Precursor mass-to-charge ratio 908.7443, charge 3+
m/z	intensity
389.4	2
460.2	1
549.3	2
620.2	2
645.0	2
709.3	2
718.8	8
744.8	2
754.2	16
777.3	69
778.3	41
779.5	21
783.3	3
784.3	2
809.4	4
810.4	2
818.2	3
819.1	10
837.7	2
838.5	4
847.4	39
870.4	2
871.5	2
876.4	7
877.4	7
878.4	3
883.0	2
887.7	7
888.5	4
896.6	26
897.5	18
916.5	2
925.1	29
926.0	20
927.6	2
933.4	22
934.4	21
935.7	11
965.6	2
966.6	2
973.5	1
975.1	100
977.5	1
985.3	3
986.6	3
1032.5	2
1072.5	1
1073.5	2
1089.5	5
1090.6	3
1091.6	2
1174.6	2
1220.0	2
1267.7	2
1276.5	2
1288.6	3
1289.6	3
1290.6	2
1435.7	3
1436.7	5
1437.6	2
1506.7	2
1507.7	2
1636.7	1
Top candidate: (tmt)-TEC(cam)YSDSTDFAEGVGVPMC(cam)TIR
Estimated probability: 0.99
Alternative assignments: n/a
PTMs: a TMT 6/10/11-plex tag on the N-terminus, carbamidomethylation on C3 and carbamidomethylation on C19
Chemical formula: C111[13C]4H179N28[15N]O41S3
Bond coverage: 15 of 21
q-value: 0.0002
Source protein: Ubiquitin-activating enzyme E1 1 (PAPYR_214, A0ABQ8UWM5)
Species: Paratrimastix pyriformis
Observed mass: 2723.211 Da
What each peak is:
777.3 y6
778.3 y6 isotope
925.1 b15^2
896.6 b14^2
933.4 y8
754.2 b11^2
718.8 y13^2
876.4 y7
1089.5 y10
1436.7 y13
809.4 b12-H2O^2
1289.6 y12
783.3 b4
1435.7 b10
1090.6 y10 isotope
1288.6 b9
985.3 b6
1437.6 y13 isotope
549.3 y4
837.7 b13-H2O^2
744.8 b11-H2O^2
870.4 b5
1290.6 y12 isotope
784.3 b4 isotope
1506.7 b11
1032.5 y9
620.2 b3
460.2 b2
1072.5 b7

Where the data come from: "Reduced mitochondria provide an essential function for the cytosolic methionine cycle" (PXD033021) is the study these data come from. The sample under study is from Paratrimastix pyriformis. Digestion was done with trypsin. Mass spectrometer Orbitrap Fusion, fragmentation CID. Fragment tolerance: 0.5 m/z.